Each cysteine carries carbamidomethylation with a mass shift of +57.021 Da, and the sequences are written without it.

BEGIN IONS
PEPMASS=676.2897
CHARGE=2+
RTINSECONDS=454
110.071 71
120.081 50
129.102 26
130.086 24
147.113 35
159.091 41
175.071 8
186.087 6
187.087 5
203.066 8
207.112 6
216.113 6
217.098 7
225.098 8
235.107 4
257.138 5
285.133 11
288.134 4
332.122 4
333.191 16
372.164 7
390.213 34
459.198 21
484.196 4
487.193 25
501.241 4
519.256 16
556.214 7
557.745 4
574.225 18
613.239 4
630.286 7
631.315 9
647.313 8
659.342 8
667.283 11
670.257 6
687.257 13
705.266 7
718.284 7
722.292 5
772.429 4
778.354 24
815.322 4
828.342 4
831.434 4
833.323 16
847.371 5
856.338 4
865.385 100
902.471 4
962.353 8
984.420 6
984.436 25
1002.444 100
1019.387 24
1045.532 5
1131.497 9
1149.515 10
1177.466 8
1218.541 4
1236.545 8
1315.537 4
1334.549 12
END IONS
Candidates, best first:
- DSFHSMQEGWK (firm)
Modified residues: none
Chemical formula: C59H82N16O19S
Theoretical neutral mass: 1350.5663 Da
Cleavages seen: 10 of 10
Order not shown by the fragments: none
Ion assignments: imm. H at 110.071, imm. F at 120.081, y1-H2O at 129.102, y1-NH3 at 130.086, y1 at 147.113, imm. W at 159.091, a2 at 175.071, b2 at 203.066, int(SF-CO) at 207.112, int(SF-H2O) at 217.098, int(HS) at 225.098, int(SF) at 235.107, int(FH-CO) at 257.138, int(FH) at 285.133, b3-H2O at 332.122, y2 at 333.191, int(SFH) at 372.164, y3 at 390.213, a4 at 459.198, int(HSMQ) at 484.196, b4 at 487.193, y4-H2O at 501.241, y4 at 519.256, b5-H2O at 556.214, b5 at 574.225, y5-NH3 at 630.286, y5 at 647.313, p-H2O^2+ at 667.283, b6-H2O at 687.257, b6 at 705.266, y6 at 778.354, b7 at 833.323, y7-H2O at 847.371, y7 at 865.385, y8-H2O at 984.436, y8 at 1002.444, b9 at 1019.387, y9-H2O at 1131.497, y9 at 1149.515, y10-H2O at 1218.541, y10 at 1236.545

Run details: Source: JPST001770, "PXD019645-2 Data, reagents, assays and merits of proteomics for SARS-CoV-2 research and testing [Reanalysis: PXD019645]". The proteins underwent trypsin digestion. Run on Orbitrap Fusion Lumos.